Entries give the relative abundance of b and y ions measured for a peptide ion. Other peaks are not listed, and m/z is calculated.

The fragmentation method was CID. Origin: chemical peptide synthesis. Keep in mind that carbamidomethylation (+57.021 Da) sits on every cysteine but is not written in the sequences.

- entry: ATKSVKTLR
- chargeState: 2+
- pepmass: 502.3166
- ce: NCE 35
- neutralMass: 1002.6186
       m/z  Intensity        Ion
================================
   703.446        100         y6
   416.274         73       y7²⁺
   517.346         38         y4
   487.287         37         b5
   389.251         35         y3
   616.414         34         y5
   466.798         33       y8²⁺
   175.119         23         y1
   388.219         16         b4
   352.227         14       y6²⁺
   831.541         11         y7
   288.203         10         y2
   615.382          9         b6
   829.514          9         b8
   301.187          8         b3
   415.261          6       b8²⁺
   244.147          3       b5²⁺
   173.092          3         b2
   716.430          3         b7
   259.176          3       y4²⁺
   308.195          2       b6²⁺
   932.589          1         y8

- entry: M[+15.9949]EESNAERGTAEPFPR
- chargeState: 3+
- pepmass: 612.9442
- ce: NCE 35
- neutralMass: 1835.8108
       m/z  Intensity        Ion
================================
   780.874        100      y14²⁺
   716.352         88      y13²⁺
   716.373         88         y6
   516.293         66         y4
   607.203         32         b5
   661.270         29      b12²⁺
   845.395         19      y15²⁺
   580.296         17      y10²⁺
   645.336         15         y5
   561.230         15      b10²⁺
   672.836         14      y12²⁺
   406.128         13         b3
   596.749         12      b11²⁺
   277.085         11         b2
   258.650         10       y4²⁺
   515.775         10       y9²⁺
   419.240          5         y3
   272.172          5         y2
   482.195          5       b8²⁺
   874.442          4         y8
   510.706          3       b9²⁺
   493.160          3         b4
   807.283          3         b7
   817.420          2         y7
   678.240          2         b6
   963.384          2         b8
   323.171          2       y5²⁺
   175.119          1         y1
   709.796          1      b13²⁺
  1020.405          1         b9
  1321.532          1        b12
  1121.453          1        b10
  1192.490          1        b11
   210.124          1       y3²⁺
  1230.623          1        y11
  1159.585          1        y10
  1030.543          1         y9

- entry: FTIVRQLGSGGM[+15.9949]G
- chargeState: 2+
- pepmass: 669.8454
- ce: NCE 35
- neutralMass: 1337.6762
       m/z  Intensity        Ion
================================
   858.520        100         b7
   481.171         49         y6
   632.329         39      b12²⁺
   878.415         30         y9
   915.541         29         b8
  1002.573         28         b9
   545.787         17      y11²⁺
   977.483         16        y10
   424.150         15         y5
   617.377         15         b5
   745.436         14         b6
   594.255         14         y7
  1059.595         11        b10
   337.118          9         y4
  1116.616          8        b11
   722.314          8         y8
   558.812          7      b11²⁺
  1090.567          6        y11
   461.276          5         b4
   223.075          4         y2
   280.096          3         y3
   362.207          3         b3
   596.311          2      y12²⁺
   249.123          2         b2
   489.245          1      y10²⁺
   458.274          1       b8²⁺
   530.301          1      b10²⁺
   439.711          1       y9²⁺
  1191.615          1        y12
   373.221          1       b6²⁺

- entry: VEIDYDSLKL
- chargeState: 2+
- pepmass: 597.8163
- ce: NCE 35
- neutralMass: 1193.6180
       m/z  Intensity        Ion
================================
   966.514        100         y8
   229.118         41         b2
   853.430         37         y7
   935.436         32         b8
   532.269         17       b9²⁺
   738.403         13         y6
   483.761         12       y8²⁺
   575.340         11         y5
  1063.531         10         b9
   260.197          9         y2
   735.320          7         b6
   342.202          7         b3
   457.229          6         b4
   460.313          6         y4
   620.293          6         b5
  1095.557          5         y9
   822.352          4         b7
   373.281          2         y3
   548.282          1       y9²⁺
   288.174          1       y5²⁺

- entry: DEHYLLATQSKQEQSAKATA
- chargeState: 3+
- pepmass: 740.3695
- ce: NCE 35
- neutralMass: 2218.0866
       m/z  Intensity        Ion
================================
   919.486        100      y17²⁺
   837.955         88      y16²⁺
   781.413         65      y15²⁺
   772.373         48      b13²⁺
   771.367         43         b6
   658.283         42         b5
   689.352         38      y13²⁺
   724.871         34      y14²⁺
   842.404         34         b7
   382.136         32         b3
   545.199         31         b4
   915.437         28      b16²⁺
   979.484         26      b17²⁺
  1015.003         25      b18²⁺
   707.852         23      b12²⁺
   836.402         19      b14²⁺
   574.799         13      y11²⁺
   933.464         13         y9
   943.452         13         b8
   805.405         12         y8
   548.304         11         y6
   390.235         10         y4
   638.828          9      y12²⁺
  1158.543          9        b10
  1071.510          9         b9
   461.272          7         y5
   879.918          6      b15²⁺
   531.283          6      y10²⁺
  1286.638          5        b11
  1061.559          4        y10
  1148.591          4        y11
   643.822          3      b11²⁺
  1065.527          3      b19²⁺
   579.775          2      b10²⁺
   273.103          2       b4²⁺
   536.259          2       b9²⁺
   421.706          2       b7²⁺
  1448.734          2        y14
  1276.649          1        y12
   262.140          1         y3
   467.235          1       y9²⁺
  1414.696          1        b12
   245.077          1         b2
   386.187          1       b6²⁺
  1543.739          1        b13
  1377.697          1        y13
   231.140          1       y5²⁺
  1052.537          1      y19²⁺
  1674.902          1        y16
  1671.797          1        b14